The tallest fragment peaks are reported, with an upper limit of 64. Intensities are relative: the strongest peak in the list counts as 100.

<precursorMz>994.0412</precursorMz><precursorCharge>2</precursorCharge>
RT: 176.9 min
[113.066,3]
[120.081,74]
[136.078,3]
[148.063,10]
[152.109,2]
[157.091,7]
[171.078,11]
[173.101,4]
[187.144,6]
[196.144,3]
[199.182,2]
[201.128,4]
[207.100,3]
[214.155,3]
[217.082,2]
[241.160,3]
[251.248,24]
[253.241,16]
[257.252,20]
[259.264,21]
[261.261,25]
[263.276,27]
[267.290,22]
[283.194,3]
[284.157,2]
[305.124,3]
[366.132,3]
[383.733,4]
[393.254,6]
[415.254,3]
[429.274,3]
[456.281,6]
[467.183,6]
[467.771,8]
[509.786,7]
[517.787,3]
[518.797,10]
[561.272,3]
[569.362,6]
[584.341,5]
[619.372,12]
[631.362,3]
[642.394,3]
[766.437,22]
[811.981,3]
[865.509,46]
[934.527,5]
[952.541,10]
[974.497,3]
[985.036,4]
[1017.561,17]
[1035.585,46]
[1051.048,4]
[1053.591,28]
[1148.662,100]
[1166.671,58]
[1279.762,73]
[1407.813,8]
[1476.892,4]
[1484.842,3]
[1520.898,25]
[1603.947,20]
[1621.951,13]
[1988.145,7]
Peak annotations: {"b8-H2O": 1148.662, "F immonium": 120.081, "b9": 1279.762, "b8": 1166.671, "b5": 865.509, "b7-H2O": 1035.585, "b7": 1053.591, "b11": 1520.898, "b4": 766.437, "b12-H2O": 1603.947, "b12": 1621.951, "b3": 619.372, "b6": 952.541, "b10": 1407.813, "int. TLLQ": 456.281, "y4": 467.183, "b6-H2O": 934.527, "parent-H2O²⁺": 985.036, "y3": 366.132, "int. STLL": 415.254, "y2-H2O": 217.082}
ID: [TMTpro]-SLNFVSTLLQITMSE (99%)
Modifications: a TMTpro tag on the N-terminus
Formula: C82[13C]7H148N18[15N]2O28S
Calculated mass: 1986.0668 Da
Intensity explained: 63%
Bond coverage: 10 of 14
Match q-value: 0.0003
Peptide ends: one end was not made by the enzyme
Order not fixed by the main ion series: S1-N3, M13-E15

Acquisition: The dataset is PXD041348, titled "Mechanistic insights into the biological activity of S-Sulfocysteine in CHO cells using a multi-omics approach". Material from Cricetulus griseus was analysed. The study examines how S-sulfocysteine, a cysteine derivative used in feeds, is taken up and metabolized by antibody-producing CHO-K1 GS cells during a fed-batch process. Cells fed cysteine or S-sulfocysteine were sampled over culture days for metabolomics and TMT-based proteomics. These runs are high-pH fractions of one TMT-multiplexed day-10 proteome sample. The sample: run type: fraction series; strain: CHO-K1 GS; material: cells; extract: tryptic peptides, high pH reversed-phase fraction; fraction: fraction 1. Protease: trypsin. Spectra from timsTOF Pro.